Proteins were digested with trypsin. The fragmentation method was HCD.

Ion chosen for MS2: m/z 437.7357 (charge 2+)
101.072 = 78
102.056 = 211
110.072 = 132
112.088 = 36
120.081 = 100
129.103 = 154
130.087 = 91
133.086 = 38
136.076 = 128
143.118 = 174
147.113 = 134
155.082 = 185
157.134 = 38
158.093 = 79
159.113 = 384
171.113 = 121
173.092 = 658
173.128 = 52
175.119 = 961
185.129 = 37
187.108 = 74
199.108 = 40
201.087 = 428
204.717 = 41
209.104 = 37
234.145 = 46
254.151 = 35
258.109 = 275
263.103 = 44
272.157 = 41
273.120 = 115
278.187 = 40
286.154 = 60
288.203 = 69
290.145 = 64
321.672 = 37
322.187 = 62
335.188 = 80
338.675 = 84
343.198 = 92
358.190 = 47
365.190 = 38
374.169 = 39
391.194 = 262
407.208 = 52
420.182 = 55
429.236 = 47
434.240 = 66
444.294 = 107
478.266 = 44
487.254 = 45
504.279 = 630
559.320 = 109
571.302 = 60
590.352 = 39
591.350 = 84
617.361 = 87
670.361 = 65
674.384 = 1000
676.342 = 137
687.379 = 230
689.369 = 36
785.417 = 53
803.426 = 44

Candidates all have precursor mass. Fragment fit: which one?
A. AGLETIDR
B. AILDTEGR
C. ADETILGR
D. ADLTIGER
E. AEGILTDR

The peptide is AEGILTDR (E). In terms of matched b and y ions, the counts are 4 for A, 3 for B, 2 for C, 3 for D and 9 for E.

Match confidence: 0.99
Peak identities: immonium E 102.056 | immonium R-NH3 112.088 | internal-GI-CO 143.118 | y1-NH3 158.093 | internal-GI 171.113 | a2 173.092 | y1 175.119 | b2 201.087 | b3 258.109 | y2-NH3 273.120 | y2 290.145 | y3-NH3 374.169 | y3 391.194 | y4-NH3 487.254 | y4 504.279 | y5 617.361 | y6 674.384 | y7-H2O 785.417 | y7 803.426